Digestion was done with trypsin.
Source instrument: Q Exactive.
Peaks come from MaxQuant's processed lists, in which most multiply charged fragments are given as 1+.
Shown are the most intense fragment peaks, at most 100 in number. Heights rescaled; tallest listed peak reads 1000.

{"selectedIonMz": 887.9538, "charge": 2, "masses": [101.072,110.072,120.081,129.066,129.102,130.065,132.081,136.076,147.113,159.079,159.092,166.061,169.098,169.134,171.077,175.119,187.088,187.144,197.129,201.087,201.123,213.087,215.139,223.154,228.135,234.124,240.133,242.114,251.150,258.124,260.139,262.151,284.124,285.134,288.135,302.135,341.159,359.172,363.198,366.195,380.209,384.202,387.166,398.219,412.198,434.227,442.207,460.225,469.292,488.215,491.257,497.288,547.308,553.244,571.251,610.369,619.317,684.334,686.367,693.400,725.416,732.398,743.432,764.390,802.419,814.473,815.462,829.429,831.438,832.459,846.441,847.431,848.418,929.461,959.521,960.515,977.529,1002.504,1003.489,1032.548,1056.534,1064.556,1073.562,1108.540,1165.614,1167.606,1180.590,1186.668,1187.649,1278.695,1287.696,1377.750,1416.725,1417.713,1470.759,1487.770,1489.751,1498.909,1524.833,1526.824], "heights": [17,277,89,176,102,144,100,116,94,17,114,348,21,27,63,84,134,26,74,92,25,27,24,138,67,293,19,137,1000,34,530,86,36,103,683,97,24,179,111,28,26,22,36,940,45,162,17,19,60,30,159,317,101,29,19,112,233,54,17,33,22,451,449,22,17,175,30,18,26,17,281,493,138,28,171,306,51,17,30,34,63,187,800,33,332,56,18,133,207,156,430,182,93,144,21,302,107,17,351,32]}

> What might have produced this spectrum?
1) TWAETLNLNLQQTSR: 99%

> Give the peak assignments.
y9 at 1073.562, b2 at 288.135, a2 at 260.139, y6 at 732.398, y11 at 1287.696, y13 at 1487.770, y7 at 846.441, y5 at 619.317, b3 at 359.172, y8 at 959.521, y4 at 491.257, y10 at 1186.668, W immonium at 159.092, y3 at 363.198, internal-AET at 302.135, y12 at 1416.725, y2 at 262.151, y1 at 175.119, y9-NH3 at 1056.534, b6-H2O at 684.334, internal-AET-H2O at 284.124, internal-WAE at 387.166, b4 at 488.215, b8 at 929.461, b3-H2O at 341.159, y13-NH3 at 1470.759, b5-H2O at 571.251, y7-NH3 at 829.429, Q immonium at 101.072

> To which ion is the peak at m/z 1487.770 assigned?
The m/z 1487.770 peak is y13, meaning the last 13 residues (AETLNLNLQQTSR), charge 1+.